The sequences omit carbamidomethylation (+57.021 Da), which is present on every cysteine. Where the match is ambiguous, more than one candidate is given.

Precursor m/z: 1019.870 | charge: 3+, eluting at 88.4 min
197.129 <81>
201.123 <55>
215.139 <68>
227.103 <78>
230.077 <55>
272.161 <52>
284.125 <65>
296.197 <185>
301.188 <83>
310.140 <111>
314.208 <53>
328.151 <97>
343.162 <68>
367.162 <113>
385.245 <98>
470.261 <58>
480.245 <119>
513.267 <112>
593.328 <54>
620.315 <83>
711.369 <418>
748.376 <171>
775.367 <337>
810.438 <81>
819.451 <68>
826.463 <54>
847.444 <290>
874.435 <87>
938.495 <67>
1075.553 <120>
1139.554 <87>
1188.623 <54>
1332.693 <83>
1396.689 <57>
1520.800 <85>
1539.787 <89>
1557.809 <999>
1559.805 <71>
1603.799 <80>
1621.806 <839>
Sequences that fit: {"LTVAVDNILGPETIPQGSLHQVPTM[Oxidation]EGPK": 0.90}
Share of listed intensity explained: 77%
Cleavages seen: 10 of 28
Protein: Beta-glucuronidase (g.39279, A0A1B6FKQ2)
Precursor neutral mass: 3056.588 Da
Assigned peaks: b2-H2O (197.129); b2 (215.139); int. TVA (272.161); int. GPE (284.125); b3-H2O (296.197); y3 (301.188); int. PET-H2O (310.140); b3 (314.208); int. PET (328.151); int. DNI (343.162); b4 (385.245); y5-CH4SO (513.267); int. PQGSLH (620.315); y7-CH4SO (711.369); y7 (775.367); y8-CH4SO (810.438); b8 (826.463); y8 (874.435); y9-CH4SO (938.495); y10-CH4SO (1075.553); y10 (1139.554); y13-CH4SO (1332.693); y13 (1396.689); y15-CH4SO (1557.809); y15-H2O (1603.799); y15 (1621.806)

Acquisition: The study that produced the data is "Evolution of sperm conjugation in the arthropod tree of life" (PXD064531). Conditions of this sample: organism: Cuerna striata; material: spermatostyles (pooled from several males); extract: SDS-PAGE gel slice, in-gel tryptic digest; fraction: gel slice 2. The digest was prepared with trypsin. The mass spectrometer used for acquisition was Orbitrap Fusion Lumos.